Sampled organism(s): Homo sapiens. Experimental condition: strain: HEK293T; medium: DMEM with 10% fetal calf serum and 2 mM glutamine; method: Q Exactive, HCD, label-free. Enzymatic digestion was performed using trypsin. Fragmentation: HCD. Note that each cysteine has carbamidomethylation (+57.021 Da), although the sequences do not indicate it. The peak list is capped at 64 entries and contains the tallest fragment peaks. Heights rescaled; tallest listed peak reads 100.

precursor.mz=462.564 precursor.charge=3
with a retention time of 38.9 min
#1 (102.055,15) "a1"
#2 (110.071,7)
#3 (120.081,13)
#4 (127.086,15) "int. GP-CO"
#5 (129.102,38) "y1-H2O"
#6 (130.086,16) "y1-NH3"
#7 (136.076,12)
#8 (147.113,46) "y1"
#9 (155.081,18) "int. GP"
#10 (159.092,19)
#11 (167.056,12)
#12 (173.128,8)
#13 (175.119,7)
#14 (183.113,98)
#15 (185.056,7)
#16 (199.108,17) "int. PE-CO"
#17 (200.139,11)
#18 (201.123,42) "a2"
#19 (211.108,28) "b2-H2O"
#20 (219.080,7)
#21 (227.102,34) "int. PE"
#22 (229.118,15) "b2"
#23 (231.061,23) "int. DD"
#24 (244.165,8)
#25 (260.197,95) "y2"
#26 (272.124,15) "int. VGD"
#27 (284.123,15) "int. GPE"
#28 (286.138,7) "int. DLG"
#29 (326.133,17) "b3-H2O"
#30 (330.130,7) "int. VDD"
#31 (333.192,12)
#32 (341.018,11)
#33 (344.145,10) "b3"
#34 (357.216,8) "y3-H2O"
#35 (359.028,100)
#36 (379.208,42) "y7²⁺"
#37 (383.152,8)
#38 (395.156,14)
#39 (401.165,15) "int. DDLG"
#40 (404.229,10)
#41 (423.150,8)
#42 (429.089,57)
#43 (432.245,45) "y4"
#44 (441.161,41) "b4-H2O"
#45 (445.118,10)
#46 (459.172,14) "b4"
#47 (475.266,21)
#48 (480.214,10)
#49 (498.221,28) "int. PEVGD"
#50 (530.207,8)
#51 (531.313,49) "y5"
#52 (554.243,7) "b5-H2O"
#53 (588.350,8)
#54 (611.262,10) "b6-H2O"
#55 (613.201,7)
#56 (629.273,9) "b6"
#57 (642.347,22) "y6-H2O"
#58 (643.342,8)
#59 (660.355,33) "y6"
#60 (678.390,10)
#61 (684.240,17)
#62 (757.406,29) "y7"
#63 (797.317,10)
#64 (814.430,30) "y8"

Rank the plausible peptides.
EVDDLGPEVGDIK - high

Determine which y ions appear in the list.
y1, y2, y4, y5, y6, y7 and y8.